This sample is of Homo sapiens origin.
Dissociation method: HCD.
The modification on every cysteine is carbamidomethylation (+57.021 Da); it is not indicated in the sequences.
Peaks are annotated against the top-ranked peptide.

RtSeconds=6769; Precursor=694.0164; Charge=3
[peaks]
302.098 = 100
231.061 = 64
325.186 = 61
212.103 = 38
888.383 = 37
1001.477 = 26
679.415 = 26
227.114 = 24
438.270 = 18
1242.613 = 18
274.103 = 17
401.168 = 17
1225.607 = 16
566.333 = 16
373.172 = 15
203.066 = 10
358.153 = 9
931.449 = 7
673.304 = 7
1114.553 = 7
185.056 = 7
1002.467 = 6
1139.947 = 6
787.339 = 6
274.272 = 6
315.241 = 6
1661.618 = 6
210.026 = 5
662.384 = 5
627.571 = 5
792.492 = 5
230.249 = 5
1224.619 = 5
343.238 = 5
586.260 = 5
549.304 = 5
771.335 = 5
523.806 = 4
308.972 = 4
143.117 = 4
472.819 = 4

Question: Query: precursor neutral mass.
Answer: The expression (m/z − 1.00728) × 3 evaluates to 2079.027 Da.

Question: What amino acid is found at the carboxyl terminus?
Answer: Alanine (A).

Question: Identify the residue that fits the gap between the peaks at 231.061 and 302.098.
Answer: The residue mass of alanine (A) is 71.037, which matches the gap of 71.037.

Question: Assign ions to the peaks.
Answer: 227.11 = y_2, 358.15 = y_3, 586.26 = y_5, 673.30 = y_6, 787.34 = y_7, 888.38 = y_8, 1001.48 = y_9, 1114.55 = y_10, 1242.61 = y_11, 231.06 = b_2, 302.10 = b_3, 401.17 = b_4, 1224.62 = y_11-18, 1225.61 = y_11-17, 203.07 = a_2, 274.10 = a_3, 373.17 = a_4, 212.10 = internal PN, 325.19 = internal PNL, 438.27 = internal PNLI, 566.33 = internal PNLIQ, 679.42 = internal PNLIQL

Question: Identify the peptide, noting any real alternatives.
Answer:
* DDAVPNLIQLITNSVEMHA 99%

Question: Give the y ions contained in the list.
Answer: y2, y3, y5, y6, y7, y8, y9, y10 and y11.

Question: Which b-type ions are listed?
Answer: b2, b3 and b4.

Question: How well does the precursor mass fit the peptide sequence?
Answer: By calculation the m/z is 694.0175, which means an error of -1.6 ppm.

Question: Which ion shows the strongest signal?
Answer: m/z 302.098 is due to b_3, that is, the first 3 residues (DDA), charge 1+.